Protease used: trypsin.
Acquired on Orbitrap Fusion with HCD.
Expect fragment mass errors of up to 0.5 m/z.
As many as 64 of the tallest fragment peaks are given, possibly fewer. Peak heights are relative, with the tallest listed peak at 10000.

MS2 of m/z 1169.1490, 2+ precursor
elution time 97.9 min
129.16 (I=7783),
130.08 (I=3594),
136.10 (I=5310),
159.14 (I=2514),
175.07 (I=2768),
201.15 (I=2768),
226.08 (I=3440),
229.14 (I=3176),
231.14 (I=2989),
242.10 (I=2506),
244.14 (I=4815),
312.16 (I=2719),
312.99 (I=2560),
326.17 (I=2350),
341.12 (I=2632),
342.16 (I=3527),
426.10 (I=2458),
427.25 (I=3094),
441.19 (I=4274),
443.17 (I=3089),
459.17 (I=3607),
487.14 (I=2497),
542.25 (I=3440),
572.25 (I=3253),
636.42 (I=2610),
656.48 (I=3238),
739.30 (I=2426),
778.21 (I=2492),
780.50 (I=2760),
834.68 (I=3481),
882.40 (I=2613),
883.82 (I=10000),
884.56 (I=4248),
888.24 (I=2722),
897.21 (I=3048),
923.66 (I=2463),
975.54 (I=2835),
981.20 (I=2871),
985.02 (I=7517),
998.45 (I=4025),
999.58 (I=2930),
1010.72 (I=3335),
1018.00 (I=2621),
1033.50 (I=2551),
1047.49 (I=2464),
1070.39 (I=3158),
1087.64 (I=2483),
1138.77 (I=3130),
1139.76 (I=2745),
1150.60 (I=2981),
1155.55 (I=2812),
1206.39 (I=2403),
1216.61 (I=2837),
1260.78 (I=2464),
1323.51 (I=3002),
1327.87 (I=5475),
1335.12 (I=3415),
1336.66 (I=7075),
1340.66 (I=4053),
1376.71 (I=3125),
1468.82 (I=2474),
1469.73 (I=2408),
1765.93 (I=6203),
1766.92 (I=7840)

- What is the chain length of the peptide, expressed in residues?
  The peptide is 21 residues long.

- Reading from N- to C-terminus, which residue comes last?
  The residue is lysine (K).

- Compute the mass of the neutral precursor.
  From (m/z − 1.00728) × 2 we get 2336.283 Da.

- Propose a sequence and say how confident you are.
  IDITEPSIEETVQIINGLKPK
Probability: 0.99

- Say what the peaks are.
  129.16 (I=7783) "y1-H2O",
130.08 (I=3594) "none",
136.10 (I=5310) "none",
159.14 (I=2514) "none",
175.07 (I=2768) "none",
201.15 (I=2768) "a2",
226.08 (I=3440) "y2-H2O",
229.14 (I=3176) "b2",
231.14 (I=2989) "none",
242.10 (I=2506) "none",
244.14 (I=4815) "y2",
312.16 (I=2719) "none",
312.99 (I=2560) "none",
326.17 (I=2350) "none",
341.12 (I=2632) "none",
342.16 (I=3527) "b3",
426.10 (I=2458) "none",
427.25 (I=3094) "none",
441.19 (I=4274) "none",
443.17 (I=3089) "b4",
459.17 (I=3607) "none",
487.14 (I=2497) "none",
542.25 (I=3440) "y5",
572.25 (I=3253) "b5",
636.42 (I=2610) "none",
656.48 (I=3238) "y6",
739.30 (I=2426) "b7-NH3",
778.21 (I=2492) "none",
780.50 (I=2760) "none",
834.68 (I=3481) "none",
882.40 (I=2613) "y8",
883.82 (I=10000) "y16++",
884.56 (I=4248) "none",
888.24 (I=2722) "none",
897.21 (I=3048) "none",
923.66 (I=2463) "none",
975.54 (I=2835) "none",
981.20 (I=2871) "none",
985.02 (I=7517) "none",
998.45 (I=4025) "b9",
999.58 (I=2930) "b9 iso1",
1010.72 (I=3335) "y9",
1018.00 (I=2621) "none",
1033.50 (I=2551) "none",
1047.49 (I=2464) "b19++",
1070.39 (I=3158) "none",
1087.64 (I=2483) "none",
1138.77 (I=3130) "none",
1139.76 (I=2745) "none",
1150.60 (I=2981) "none",
1155.55 (I=2812) "none",
1206.39 (I=2403) "none",
1216.61 (I=2837) "none",
1260.78 (I=2464) "none",
1323.51 (I=3002) "none",
1327.87 (I=5475) "none",
1335.12 (I=3415) "none",
1336.66 (I=7075) "none",
1340.66 (I=4053) "none",
1376.71 (I=3125) "none",
1468.82 (I=2474) "y13",
1469.73 (I=2408) "y13 iso1",
1765.93 (I=6203) "y16",
1766.92 (I=7840) "y16 iso1"

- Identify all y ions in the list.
  y2, y5, y6, y8, y9, y13 and y16.

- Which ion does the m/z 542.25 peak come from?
  m/z: 542.25 | Ion: y5 | Description: the last 5 residues (GLKPK), charge 1+